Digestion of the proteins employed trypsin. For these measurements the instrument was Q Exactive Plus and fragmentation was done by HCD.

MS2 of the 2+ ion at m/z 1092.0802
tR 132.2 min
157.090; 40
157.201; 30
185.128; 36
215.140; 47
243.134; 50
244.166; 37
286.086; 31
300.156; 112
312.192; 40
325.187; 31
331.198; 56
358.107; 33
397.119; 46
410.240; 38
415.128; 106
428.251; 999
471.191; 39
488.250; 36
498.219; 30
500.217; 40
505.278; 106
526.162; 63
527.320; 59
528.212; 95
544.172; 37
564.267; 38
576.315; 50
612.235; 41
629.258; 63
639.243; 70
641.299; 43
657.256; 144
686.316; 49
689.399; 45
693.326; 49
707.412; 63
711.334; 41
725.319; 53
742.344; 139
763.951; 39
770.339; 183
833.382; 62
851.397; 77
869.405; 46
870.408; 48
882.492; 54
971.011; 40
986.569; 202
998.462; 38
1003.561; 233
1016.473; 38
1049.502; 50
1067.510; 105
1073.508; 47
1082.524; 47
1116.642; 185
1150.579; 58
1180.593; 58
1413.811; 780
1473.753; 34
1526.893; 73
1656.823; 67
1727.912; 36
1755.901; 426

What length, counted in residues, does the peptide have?
19 residues long.

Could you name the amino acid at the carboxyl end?
K, lysine.

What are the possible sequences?
LEGC(nem)ELPTVLPEHLVPPSK (99%)

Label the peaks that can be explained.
{"331.198": "y3", "428.251": "y4", "527.320": "y5", "1003.561": "y9", "1116.642": "y10", "1413.811": "y13", "707.412": "y13(2+)", "1526.893": "y14", "763.951": "y14(2+)", "971.011": "y17(2+)", "243.134": "b2", "300.156": "b3", "528.212": "b4", "657.256": "b5", "770.339": "b6", "1067.510": "b9", "1180.593": "b10", "1656.823": "b14", "1755.901": "b15", "410.240": "y4-H2O", "639.243": "b5-H2O", "1049.502": "b9-H2O", "215.140": "a2", "500.217": "a4", "629.258": "a5", "742.344": "a6", "1727.912": "a15", "286.086": "int. GC(nem)", "312.192": "int. LPT", "358.107": "int. C(nem)E", "397.119": "int. EGC(nem)-H2O", "415.128": "int. EGC(nem)", "471.191": "int. C(nem)EL", "544.172": "int. EGC(nem)E", "576.315": "int. PEHLV"}

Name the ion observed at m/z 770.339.
Ion: b6. m/z: 770.339. Corresponds to the first 6 residues (LEGCEL), charge 1+.

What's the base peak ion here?
m/z 428.251 is due to y4, that is, the last 4 residues (PPSK), charge 1+.